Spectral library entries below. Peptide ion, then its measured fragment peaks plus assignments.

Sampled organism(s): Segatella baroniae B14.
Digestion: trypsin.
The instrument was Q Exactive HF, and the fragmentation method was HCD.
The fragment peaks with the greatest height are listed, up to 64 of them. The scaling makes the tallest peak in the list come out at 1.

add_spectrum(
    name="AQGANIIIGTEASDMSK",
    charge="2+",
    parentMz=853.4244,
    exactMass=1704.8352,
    mz=[127.947, 129.102, 166.050, 183.076, 186.087, 200.103, 228.134, 234.145, 243.109, 252.096, 257.124, 300.166, 328.160, 328.198, 338.182, 341.218, 354.140, 356.192, 365.184, 371.164, 380.155, 397.181, 407.166, 408.150, 410.204, 422.203, 425.177, 427.232, 439.229, 442.204, 452.251, 467.224, 469.277, 480.211, 493.242, 510.266, 520.249, 521.236, 527.292, 537.270, 538.261, 555.288, 567.242, 580.309, 623.351, 638.280, 651.347, 668.372, 674.288, 767.321, 835.423, 868.369, 907.377, 925.391, 1020.466, 1038.475, 1133.546, 1151.559, 1264.644, 1361.663, 1362.683, 1378.685, 1449.736, 1506.744],
    intensity=[0.03, 0.04, 0.04, 0.10, 0.05, 0.18, 0.04, 0.06, 0.10, 0.04, 0.25, 0.05, 0.06, 0.08, 0.05, 0.04, 0.06, 0.14, 0.10, 0.03, 0.05, 0.04, 0.04, 0.09, 0.03, 0.04, 0.25, 0.05, 0.05, 0.09, 0.04, 0.16, 0.08, 0.08, 0.05, 0.15, 0.07, 0.05, 0.11, 0.03, 0.22, 0.25, 0.17, 0.05, 0.08, 0.20, 0.11, 0.11, 0.03, 0.10, 0.06, 0.14, 0.08, 1.00, 0.07, 0.95, 0.07, 0.89, 0.19, 0.03, 0.07, 0.22, 0.04, 0.21],
    label=["", "y1-H2O", "", "b2-NH3", "internal-QG", "b2", "internal-NI", "y2", "internal-GAN", "", "b3", "a4", "b4", "", "", "internal-NII", "", "internal-GANI", "y3", "internal-QGAN", "", "", "", "", "", "", "b5-NH3", "", "", "b5", "", "", "", "y4", "", "", "", "", "a6", "", "b6-NH3", "b6", "y5", "", "", "y6", "b7-NH3", "b7", "", "y7", "", "y8", "y9-H2O", "y9", "y10-H2O", "y10", "y11-H2O", "y11", "y12", "y13-NH3", "", "y13", "", "y15"]
)
Est. probability: 0.99

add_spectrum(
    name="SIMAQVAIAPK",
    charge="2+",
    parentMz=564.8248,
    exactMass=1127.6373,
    mz=[84.045, 84.081, 86.097, 87.056, 101.071, 104.053, 105.066, 120.081, 128.107, 129.102, 130.069, 130.086, 136.076, 147.113, 169.097, 173.128, 175.090, 175.117, 185.128, 200.103, 200.138, 201.123, 203.085, 217.137, 226.155, 228.134, 243.076, 244.165, 254.149, 267.148, 284.196, 287.141, 299.171, 314.152, 315.202, 331.143, 332.164, 354.723, 355.230, 367.234, 370.208, 385.187, 395.229, 403.200, 412.257, 428.286, 430.211, 441.246, 466.265, 483.293, 499.323, 501.249, 554.331, 572.285, 597.306, 598.392, 603.324, 614.332, 685.369, 709.424, 726.450, 780.459, 797.487, 928.527],
    intensity=[0.02, 0.03, 0.17, 0.04, 0.05, 0.18, 0.01, 0.04, 0.04, 0.04, 0.02, 0.02, 0.02, 0.07, 0.02, 1.00, 0.08, 0.02, 0.01, 0.04, 0.01, 0.37, 0.06, 0.01, 0.04, 0.02, 0.01, 0.28, 0.02, 0.01, 0.03, 0.04, 0.06, 0.01, 0.25, 0.09, 0.08, 0.03, 0.03, 0.02, 0.06, 0.02, 0.04, 0.02, 0.02, 0.06, 0.03, 0.02, 0.03, 0.05, 0.12, 0.08, 0.04, 0.02, 0.02, 0.14, 0.02, 0.04, 0.04, 0.04, 0.14, 0.01, 0.23, 0.22],
    label=["imm Q-NH3", "imm K-NH3", "imm L/I", "", "imm Q", "imm M", "", "", "", "y1-H2O", "", "y1-NH3", "", "y1", "internal-AP", "a2", "internal-MA-CO", "", "internal-AI", "internal-AQ", "internal-QV-CO", "b2", "internal-MA", "", "y2-H2O", "internal-QV", "", "y2", "", "", "internal-VAI", "", "internal-AQV", "b3-H2O", "y3", "internal-MAQ", "b3", "", "", "", "internal-AQVA", "b4-H2O", "", "b4", "internal-QVAI", "y4", "internal-MAQV", "", "", "", "y5", "", "", "", "", "y6", "", "", "", "y7-NH3", "y7", "y8-NH3", "y8", "y9"]
)
Est. probability: 0.99

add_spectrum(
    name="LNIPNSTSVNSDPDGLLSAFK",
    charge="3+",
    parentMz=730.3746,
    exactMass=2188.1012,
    mz=[159.113, 183.113, 185.056, 185.092, 200.140, 202.082, 211.108, 212.103, 213.087, 228.134, 270.110, 281.124, 288.203, 293.077, 294.181, 299.099, 299.137, 317.109, 337.189, 341.219, 355.202, 364.162, 365.220, 382.172, 383.196, 400.182, 402.238, 451.196, 452.251, 468.284, 469.202, 474.263, 496.285, 523.252, 565.337, 568.272, 583.312, 586.286, 636.339, 654.348, 678.424, 700.322, 714.381, 735.441, 740.393, 787.357, 809.414, 827.429, 850.470, 867.357, 869.537, 884.373, 885.360, 902.384, 909.477, 916.450, 926.492, 929.509, 944.474, 947.520, 1062.550, 1149.579, 1246.605, 1263.626],
    intensity=[0.04, 0.10, 0.03, 0.04, 0.06, 0.08, 0.10, 0.09, 0.06, 0.59, 0.07, 0.03, 0.14, 0.08, 0.09, 0.03, 0.08, 0.05, 0.03, 0.07, 0.04, 0.04, 0.06, 0.08, 0.06, 0.05, 0.04, 0.03, 0.20, 0.03, 0.06, 0.24, 0.04, 0.04, 0.17, 0.07, 0.04, 0.04, 0.04, 0.04, 0.04, 0.06, 0.03, 0.29, 0.05, 0.04, 0.07, 0.05, 0.22, 0.03, 0.03, 0.05, 0.07, 0.13, 0.04, 0.03, 0.07, 0.06, 0.04, 1.00, 0.10, 0.11, 0.04, 0.10],
    label=["", "y3++", "", "internal-DP-CO", "a2", "internal-NS", "b2-NH3", "internal-PN", "internal-DP", "b2", "internal-PDG", "internal-PNS-H2O", "", "", "y2", "internal-NSD-H2O", "internal-PNS", "internal-NSD", "", "b3", "", "", "y3", "", "internal-PDGL", "internal-PNST", "", "", "y4", "", "", "y9++", "", "", "y5", "", "internal-PDGLLS", "internal-PNSTSV", "", "", "y6", "", "", "y7", "b7", "", "b8-H2O", "b8", "y8", "", "", "", "", "", "b9-NH3", "y18-NH3++", "b9", "y9-H2O", "", "y9", "y10", "y11", "y12-NH3", "y12"]
)
Est. probability: 0.99